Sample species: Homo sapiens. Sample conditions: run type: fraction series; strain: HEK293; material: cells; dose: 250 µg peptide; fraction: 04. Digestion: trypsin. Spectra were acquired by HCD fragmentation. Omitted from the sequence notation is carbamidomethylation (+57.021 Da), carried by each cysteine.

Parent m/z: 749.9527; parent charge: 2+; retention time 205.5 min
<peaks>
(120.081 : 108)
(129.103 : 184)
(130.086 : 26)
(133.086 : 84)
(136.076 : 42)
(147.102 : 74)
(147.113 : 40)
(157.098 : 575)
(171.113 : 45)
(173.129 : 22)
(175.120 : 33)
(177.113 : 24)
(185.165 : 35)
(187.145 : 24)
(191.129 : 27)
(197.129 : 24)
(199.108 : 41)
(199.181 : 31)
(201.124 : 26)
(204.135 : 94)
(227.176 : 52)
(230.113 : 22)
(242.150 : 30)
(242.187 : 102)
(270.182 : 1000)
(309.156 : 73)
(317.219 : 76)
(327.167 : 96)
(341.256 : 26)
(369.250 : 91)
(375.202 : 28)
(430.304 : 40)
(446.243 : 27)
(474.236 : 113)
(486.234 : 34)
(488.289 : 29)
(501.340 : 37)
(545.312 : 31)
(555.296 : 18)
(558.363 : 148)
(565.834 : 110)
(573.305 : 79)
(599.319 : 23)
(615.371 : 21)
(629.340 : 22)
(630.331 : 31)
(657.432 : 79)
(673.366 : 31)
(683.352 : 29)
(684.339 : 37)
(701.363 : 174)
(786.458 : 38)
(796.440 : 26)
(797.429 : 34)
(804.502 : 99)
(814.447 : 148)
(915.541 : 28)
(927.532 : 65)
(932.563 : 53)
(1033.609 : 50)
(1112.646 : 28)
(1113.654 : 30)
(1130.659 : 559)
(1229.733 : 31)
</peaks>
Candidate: [Carbamyl]-ILVPTQFVGAIIGK
Chance of being right: 65%
Other possibilities: [Carbamyl]-LLVPTQFVGAIIGK - 35%
Observed mass: 1497.891 Da
Peaks accounted for (first sequence):
120.081  F immonium
129.103  a1+
130.086  y1-NH3+
147.113  y1+
157.098  b1+
171.113  int. IG
197.129  int. VP
199.108  int. PT
199.181  int. II-CO
204.135  y2+
227.176  int. II
230.113  int. TQ
242.150  int. GAI
242.187  a2+
270.182  b2+
309.156  int. PTQ-H2O
317.219  y3+
327.167  int. PTQ
341.256  a3+
369.250  b3+
375.202  int. QFV
430.304  y4+
474.236  int. PTQF
501.340  y5+
558.363  y6+
565.834  y11++
573.305  int. PTQFV
615.371  y12++
657.432  y7+
804.502  y8+
915.541  y9-NH3+
932.563  y9+
1033.609  y10+
1112.646  y11-H2O+
1113.654  y11-H2O+ M+1
1130.659  y11+
1229.733  y12+